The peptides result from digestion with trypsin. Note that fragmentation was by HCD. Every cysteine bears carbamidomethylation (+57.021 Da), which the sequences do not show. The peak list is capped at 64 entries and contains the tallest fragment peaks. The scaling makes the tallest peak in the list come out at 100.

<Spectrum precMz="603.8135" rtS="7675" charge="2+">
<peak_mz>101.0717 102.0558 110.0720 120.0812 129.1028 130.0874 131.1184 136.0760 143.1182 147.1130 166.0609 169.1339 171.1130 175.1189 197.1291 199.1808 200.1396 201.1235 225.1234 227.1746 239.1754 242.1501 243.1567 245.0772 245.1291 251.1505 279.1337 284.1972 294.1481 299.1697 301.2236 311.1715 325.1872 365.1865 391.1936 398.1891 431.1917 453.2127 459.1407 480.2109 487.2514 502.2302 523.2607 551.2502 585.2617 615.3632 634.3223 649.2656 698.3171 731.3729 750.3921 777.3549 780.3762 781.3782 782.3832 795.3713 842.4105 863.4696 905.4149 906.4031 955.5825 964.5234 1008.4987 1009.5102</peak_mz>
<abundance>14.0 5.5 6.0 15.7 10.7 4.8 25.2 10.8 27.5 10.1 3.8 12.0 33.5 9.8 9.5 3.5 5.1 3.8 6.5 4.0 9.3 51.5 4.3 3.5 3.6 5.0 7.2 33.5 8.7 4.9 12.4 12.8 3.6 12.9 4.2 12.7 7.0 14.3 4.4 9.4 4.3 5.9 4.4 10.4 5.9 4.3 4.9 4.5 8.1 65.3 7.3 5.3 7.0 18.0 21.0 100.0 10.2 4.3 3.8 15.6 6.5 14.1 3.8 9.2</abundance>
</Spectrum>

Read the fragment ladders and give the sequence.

Precursor m/z 603.8135 at 2+ works out to 1205.612 Da neutral mass.

y ions: C-terminus first, starting mass water plus a proton (19.018):
y1 147.1130: +128.0952 = K
y2 294.1481: +147.0351 = M(+15.99)
y3 365.1865: +71.0384 = A
y4 480.2109: +115.0244 = D
y5 551.2502: +71.0393 = A
y6 698.3171: +147.0669 = F
y7 795.3713: +97.0542 = P
Remaining mass between the last y ion and MH+: 411.25 = a stretch that the mass alone does not identify

b ions: N-terminus first, starting mass one proton (1.007):
b2 171.1130: +170.1057 = a gap that fits A + V, or G + L/I (order open)
b3 284.1972: +113.0842 = L/I

Across the two ladders, b 284.1972 to the complement of y 795.3713: 128.06 = Q

Result: [gap 170.1057]LQPFADAM(ox)K, incomplete where a mass is shown. Leu and Ile weigh the same, so both are written L.

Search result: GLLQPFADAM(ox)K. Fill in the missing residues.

GL accounts for the 170.1057 gap (calc. 170.106).
The whole peptide comes to 1205.611 Da, against 1205.612 measured.

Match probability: 99%
Peak identities: 101.0717 -> immonium Q, 120.0812 -> immonium F, 129.1028 -> y1-H2O, 130.0874 -> y1-NH3, 143.1182 -> a2, 147.1130 -> y1, 171.1130 -> b2, 199.1808 -> internal LL-CO, 227.1746 -> internal LL, 242.1501 -> internal LQ, 245.1291 -> internal PF, 284.1972 -> b3, 294.1481 -> y2, 365.1865 -> y3, 398.1891 -> y7++, 431.1917 -> internal PFAD, 453.2127 -> y8-H2O++, 480.2109 -> y4, 487.2514 -> y5-CH4SO, 502.2302 -> internal PFADA, 551.2502 -> y5, 634.3223 -> y6-CH4SO, 649.2656 -> internal PFADAM(ox), 698.3171 -> y6, 731.3729 -> y7-CH4SO, 777.3549 -> y7-H2O, 795.3713 -> y7, 905.4149 -> y8-H2O, 906.4031 -> y8-NH3